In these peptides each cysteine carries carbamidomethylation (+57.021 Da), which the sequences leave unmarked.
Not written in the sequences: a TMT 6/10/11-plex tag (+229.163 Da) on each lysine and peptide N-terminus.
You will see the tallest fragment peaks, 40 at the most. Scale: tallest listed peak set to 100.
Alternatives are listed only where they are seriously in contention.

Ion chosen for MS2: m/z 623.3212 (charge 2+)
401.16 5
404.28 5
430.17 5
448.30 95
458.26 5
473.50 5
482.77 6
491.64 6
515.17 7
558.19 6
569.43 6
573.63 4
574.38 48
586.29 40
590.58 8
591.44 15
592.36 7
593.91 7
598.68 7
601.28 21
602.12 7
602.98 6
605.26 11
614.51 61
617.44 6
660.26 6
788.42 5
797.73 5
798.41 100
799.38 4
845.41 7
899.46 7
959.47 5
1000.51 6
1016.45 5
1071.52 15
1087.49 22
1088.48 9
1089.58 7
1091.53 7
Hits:
1) GNGGAPDTTAR (0.99)
Modified residues: only the fixed ones
Calculated monoisotopic mass: 1244.6312 Da
Mass error: -2.7 ppm
Matched intensity: 61%
Protein's organism: Rattus norvegicus
Peak assignments:
448.30: y4
660.26: y6
788.42: y8
845.41: y9
959.47: y10
401.16: b2
458.26: b3
515.17: b4
586.29: b5
798.41: b7
899.46: b8
1000.51: b9
1071.52: b10
614.51: p-H2O(2+)
799.38: b7 M+1

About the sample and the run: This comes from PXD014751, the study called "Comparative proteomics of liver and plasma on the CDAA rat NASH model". Species of origin: Rattus norvegicus. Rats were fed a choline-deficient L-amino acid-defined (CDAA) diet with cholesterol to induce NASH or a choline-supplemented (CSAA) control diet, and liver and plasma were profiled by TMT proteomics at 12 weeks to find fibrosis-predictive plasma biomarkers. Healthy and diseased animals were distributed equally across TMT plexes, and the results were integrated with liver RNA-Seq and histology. Sample details: strain: Han Wistar (RjHan:WI); time: 12 weeks on diet; diet: CDAA and CSAA animals mixed in one TMT plex. Peptides were produced with trypsin as the protease. Fragmentation by CID; spectra measured on Orbitrap Fusion Lumos. Fragment m/z values are accurate only to about 0.5.